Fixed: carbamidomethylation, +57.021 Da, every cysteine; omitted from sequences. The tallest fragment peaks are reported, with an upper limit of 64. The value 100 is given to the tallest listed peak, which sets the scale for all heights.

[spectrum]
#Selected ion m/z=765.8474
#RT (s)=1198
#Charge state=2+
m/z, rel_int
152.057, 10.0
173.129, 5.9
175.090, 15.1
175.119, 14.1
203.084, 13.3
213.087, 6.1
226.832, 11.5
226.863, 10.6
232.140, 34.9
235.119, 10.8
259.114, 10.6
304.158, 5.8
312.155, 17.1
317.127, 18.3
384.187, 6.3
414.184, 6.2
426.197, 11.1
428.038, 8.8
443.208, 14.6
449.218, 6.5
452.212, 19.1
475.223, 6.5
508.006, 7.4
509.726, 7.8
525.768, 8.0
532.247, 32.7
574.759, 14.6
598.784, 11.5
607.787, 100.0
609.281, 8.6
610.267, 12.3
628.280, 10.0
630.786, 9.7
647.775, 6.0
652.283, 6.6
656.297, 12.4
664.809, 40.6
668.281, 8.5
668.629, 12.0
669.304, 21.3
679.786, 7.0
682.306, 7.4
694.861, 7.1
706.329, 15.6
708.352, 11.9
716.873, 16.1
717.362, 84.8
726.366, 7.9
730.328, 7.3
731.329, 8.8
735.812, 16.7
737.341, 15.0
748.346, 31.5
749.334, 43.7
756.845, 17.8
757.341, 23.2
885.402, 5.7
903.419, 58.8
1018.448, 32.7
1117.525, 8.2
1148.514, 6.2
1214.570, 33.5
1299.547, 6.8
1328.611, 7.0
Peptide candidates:
  AMNPVDHPHGGGEGR - almost certain, 98%
Modified residues: none; Chemical formula: C62H95N23O21S; Theoretical neutral mass: 1529.6794 Da; Backbone bonds with an ion: 11 of 14; Species: Escherichia coli
Assignments: 175.090 -> a2, 175.119 -> y1, 203.084 -> b2, 232.140 -> y2, 235.119 -> int(HP), 312.155 -> int(PVD), 317.127 -> b3, 414.184 -> b4, 426.197 -> int(NPVD), 443.208 -> y9-18^2+, 452.212 -> y9^2+, 475.223 -> y5, 509.726 -> y10^2+, 532.247 -> y6, 598.784 -> y12-18^2+, 607.787 -> y12^2+, 610.267 -> b6-18, 628.280 -> b6, 652.283 -> y7-17, 656.297 -> y13-17^2+, 664.809 -> y13^2+, 669.304 -> y7, 730.328 -> y14^2+, 748.346 -> y8-18, 749.334 -> y8-17, 756.845 -> parent-18^2+, 757.341 -> parent-17^2+, 885.402 -> y9-18, 903.419 -> y9, 1018.448 -> y10, 1117.525 -> y11, 1214.570 -> y12, 1299.547 -> b13, 1328.611 -> y13

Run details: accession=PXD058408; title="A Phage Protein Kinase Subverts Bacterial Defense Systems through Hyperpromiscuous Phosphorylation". Species of origin: Escherichia coli. Proteolytic enzyme: trypsin. Method used for fragmentation: HCD.